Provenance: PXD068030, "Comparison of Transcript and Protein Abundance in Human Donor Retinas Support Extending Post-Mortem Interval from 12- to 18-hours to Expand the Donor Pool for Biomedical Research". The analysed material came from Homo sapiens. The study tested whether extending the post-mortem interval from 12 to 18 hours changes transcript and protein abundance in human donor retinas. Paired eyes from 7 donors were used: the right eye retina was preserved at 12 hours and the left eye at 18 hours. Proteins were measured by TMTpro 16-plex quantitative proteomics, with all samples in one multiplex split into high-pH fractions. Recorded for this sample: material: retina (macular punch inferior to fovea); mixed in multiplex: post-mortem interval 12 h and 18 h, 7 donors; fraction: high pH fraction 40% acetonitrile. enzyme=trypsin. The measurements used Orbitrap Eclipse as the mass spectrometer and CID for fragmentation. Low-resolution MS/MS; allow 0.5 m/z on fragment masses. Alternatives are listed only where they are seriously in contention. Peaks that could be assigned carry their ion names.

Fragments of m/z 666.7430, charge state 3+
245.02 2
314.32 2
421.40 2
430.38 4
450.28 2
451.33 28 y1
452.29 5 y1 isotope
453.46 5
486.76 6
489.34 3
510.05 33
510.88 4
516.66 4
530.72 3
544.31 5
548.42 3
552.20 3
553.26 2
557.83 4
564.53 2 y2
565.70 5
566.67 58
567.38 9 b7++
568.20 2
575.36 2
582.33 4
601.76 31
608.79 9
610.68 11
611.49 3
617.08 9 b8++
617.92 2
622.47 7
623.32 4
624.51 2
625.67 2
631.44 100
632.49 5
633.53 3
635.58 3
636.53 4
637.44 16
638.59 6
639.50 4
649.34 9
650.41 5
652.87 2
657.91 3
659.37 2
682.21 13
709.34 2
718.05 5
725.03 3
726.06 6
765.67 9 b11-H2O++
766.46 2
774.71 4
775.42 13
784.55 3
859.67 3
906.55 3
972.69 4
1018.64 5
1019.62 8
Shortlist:
1. [TMTpro]-LFLVQDLVDSLK[TMTpro] (prob. 90%)
Modified residues: a TMTpro tag on the N-terminus and a TMTpro tag on K12 | Chemical formula: C81[13C]14H158N16[15N]4O25 | Explained intensity: 12% | Backbone bonds with an ion: 4 of 11 | Neutral mass: 1997.207 Da | Order not fixed by the main ion series: L1-L7, D9-S10